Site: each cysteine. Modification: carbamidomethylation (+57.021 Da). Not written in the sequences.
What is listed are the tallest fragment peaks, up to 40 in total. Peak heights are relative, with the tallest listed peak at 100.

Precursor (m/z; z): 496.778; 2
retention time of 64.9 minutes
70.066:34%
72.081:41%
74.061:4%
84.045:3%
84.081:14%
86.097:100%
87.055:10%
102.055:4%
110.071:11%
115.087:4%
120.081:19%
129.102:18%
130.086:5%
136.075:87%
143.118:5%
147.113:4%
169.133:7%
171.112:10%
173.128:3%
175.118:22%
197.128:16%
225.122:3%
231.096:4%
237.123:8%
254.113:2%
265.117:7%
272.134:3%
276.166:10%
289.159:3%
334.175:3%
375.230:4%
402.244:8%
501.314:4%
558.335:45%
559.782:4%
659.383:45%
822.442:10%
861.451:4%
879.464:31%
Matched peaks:
m/z 72.081: Imm-V
m/z 74.061: Imm-T
m/z 86.097: Imm-L/I
m/z 87.055: Imm-N
m/z 136.075: Imm-Y
m/z 143.118: a2
m/z 171.112: b2
m/z 175.118: y1
m/z 237.123: YT-CO internal
m/z 265.117: YT internal
m/z 272.134: y2-NH3
m/z 289.159: y2
m/z 334.175: b3
m/z 402.244: y3
m/z 501.314: y4
m/z 558.335: y5
m/z 659.383: y6
m/z 822.442: y7
m/z 861.451: y8-H2O
m/z 879.464: y8
First choice: LGYTGVINR (confidence 0.99)
PTMs: none
Theoretical neutral mass: 991.5451 Da
Matched intensity: 73%
Backbone bonds with an ion: 8 of 8
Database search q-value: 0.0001
Protein: Dynamin-like protein, putative (PBANKA_0903600, A0A509APG4)
Location: 235-243
Protein's organism: Plasmodium berghei

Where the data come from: Proteolysis was carried out with trypsin. Data were collected on Q Exactive Plus.